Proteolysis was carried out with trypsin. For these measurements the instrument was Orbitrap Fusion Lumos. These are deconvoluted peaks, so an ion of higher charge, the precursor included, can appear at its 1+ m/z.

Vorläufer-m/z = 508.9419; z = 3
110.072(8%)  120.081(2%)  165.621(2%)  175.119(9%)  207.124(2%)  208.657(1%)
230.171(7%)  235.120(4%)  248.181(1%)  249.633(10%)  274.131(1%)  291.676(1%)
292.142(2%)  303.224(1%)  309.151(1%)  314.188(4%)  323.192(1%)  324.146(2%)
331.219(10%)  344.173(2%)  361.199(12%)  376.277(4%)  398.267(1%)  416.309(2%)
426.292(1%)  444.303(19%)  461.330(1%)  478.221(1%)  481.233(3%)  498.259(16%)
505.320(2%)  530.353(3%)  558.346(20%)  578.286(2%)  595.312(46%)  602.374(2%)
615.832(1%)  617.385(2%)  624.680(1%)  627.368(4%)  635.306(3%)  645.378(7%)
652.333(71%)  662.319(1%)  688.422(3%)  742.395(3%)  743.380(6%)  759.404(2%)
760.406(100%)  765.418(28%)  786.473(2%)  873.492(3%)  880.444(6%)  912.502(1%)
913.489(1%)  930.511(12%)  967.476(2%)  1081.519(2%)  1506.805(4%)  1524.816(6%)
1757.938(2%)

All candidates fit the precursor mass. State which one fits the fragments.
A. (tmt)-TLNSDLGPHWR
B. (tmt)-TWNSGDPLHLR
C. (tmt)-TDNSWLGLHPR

It's A: (tmt)-TLNSDLGPHWR. Count the b and y ions that match: 17 for A, 2 for B and 2 for C.

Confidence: 99%
Assigned peaks: 175.12 [y1], 361.20 [y2], 498.26 [y3], 249.63 [y3^2+], 595.31 [y4], 652.33 [y5], 765.42 [y6], 880.44 [y7], 967.48 [y8], 1081.52 [y9], 331.22 [b1], 444.30 [b2], 558.35 [b3], 645.38 [b4], 760.41 [b5], 873.49 [b6], 930.51 [b7], 344.17 [y2-NH3], 481.23 [y3-NH3], 578.29 [y4-NH3], 635.31 [y5-NH3], 426.29 [b2-H2O], 627.37 [b4-H2O], 742.40 [b5-H2O], 743.38 [b5-NH3], 912.50 [b7-H2O], 913.49 [b7-NH3], 303.22 [a1], 416.31 [a2], 530.35 [a3], 617.39 [a4], 1524.82 [parent], 207.12 [internal PH-CO], 235.12 [internal PH], 292.14 [internal GPH], 324.15 [internal HW], 478.22 [internal GPHW], 110.07 [immonium H], 230.17 [whole tag]